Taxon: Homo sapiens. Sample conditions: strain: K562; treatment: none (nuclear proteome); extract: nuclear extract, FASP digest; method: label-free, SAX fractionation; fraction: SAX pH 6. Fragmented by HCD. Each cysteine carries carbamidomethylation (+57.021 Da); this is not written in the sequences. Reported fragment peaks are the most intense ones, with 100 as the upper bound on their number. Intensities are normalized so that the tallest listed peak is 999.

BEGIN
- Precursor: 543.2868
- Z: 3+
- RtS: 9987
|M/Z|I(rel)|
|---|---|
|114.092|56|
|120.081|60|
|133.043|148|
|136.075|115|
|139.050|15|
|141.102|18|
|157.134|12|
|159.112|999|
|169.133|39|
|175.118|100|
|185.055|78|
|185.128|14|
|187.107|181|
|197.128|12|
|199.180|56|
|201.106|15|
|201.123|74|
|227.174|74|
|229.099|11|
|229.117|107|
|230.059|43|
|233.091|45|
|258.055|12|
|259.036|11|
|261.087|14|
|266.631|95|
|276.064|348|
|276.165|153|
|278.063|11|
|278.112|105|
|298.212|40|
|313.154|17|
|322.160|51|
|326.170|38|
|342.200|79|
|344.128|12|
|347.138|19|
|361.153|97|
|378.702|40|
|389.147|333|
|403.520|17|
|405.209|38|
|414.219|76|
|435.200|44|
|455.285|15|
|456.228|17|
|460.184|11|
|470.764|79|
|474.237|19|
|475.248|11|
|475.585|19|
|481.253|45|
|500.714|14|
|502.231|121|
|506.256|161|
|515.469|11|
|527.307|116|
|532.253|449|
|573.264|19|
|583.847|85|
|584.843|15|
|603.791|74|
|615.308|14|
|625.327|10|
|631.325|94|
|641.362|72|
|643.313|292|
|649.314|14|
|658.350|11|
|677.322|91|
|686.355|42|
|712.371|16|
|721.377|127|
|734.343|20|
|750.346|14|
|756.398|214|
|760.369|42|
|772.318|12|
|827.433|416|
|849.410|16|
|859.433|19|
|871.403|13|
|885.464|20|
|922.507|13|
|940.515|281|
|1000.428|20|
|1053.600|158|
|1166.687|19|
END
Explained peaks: 175.118 [y1], 276.165 [y2], 405.209 [y3], 506.256 [y4], 643.313 [y5], 322.160 [y5²⁺], 756.398 [y6], 378.702 [y6²⁺], 827.433 [y7], 414.219 [y7²⁺], 940.515 [y8], 470.764 [y8²⁺], 1053.600 [y9], 527.307 [y9²⁺], 1166.687 [y10], 583.847 [y10²⁺], 641.362 [y11²⁺], 721.377 [y12²⁺], 481.253 [y12³⁺], 187.107 [b2], 347.138 [b3], 313.154 [y5-H2O²⁺], 922.507 [y8-H2O], 712.371 [y12-H2O²⁺], 159.112 [a2], 157.134 [int LA-CO], 185.128 [int LA], 199.180 [int IL-CO], 201.123 [int DI-CO], 227.174 [int IL], 229.117 [int DI], 276.064 [int CD], 298.212 [int LLA], 342.200 [int DIL], 389.147 [int CDI], 455.285 [int DILL], 502.231 [int CDIL], 133.043 [Imm-C(cam)]
Sequence: SVCDILLALHTETR
Match confidence: high
Calculated monoisotopic mass: 1626.8399 Da; Mass error: -0.8 ppm; Backbone bonds with an ion: 12 of 13; Species: Homo sapiens; Stretches of unproven order: S1-V2